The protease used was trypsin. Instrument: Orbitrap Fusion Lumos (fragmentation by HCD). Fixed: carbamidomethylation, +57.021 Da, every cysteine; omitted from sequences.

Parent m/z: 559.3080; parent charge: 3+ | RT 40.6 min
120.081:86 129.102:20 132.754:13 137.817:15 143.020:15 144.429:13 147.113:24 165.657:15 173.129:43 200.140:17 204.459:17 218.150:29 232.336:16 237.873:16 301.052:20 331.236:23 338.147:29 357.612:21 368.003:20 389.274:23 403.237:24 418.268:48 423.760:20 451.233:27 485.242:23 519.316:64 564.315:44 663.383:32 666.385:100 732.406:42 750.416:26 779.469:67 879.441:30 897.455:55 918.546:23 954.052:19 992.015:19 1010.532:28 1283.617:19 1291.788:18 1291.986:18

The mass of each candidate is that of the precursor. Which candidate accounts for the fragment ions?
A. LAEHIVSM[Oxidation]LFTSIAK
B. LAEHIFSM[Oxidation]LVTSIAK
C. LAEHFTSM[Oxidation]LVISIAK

The answer is LAEHIVSM[Oxidation]LFTSIAK, option A. b and y ions that find a matching peak: 13 for A, 7 for B and 5 for C.

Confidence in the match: secure
Fragment assignments: {"y6": 666.39, "imm(F)": 120.08, "y7": 779.47, "y5": 519.32, "b8": 897.46, "y4": 418.27, "b5": 564.32, "b7-H2O": 732.41, "b6": 663.38, "b8-H2O": 879.44, "int(AEH)": 338.15, "y2": 218.15, "b9": 1010.53, "b4": 451.23, "b7": 750.42, "y1": 147.11, "y3": 331.24, "y1-H2O": 129.10, "y2-H2O": 200.14}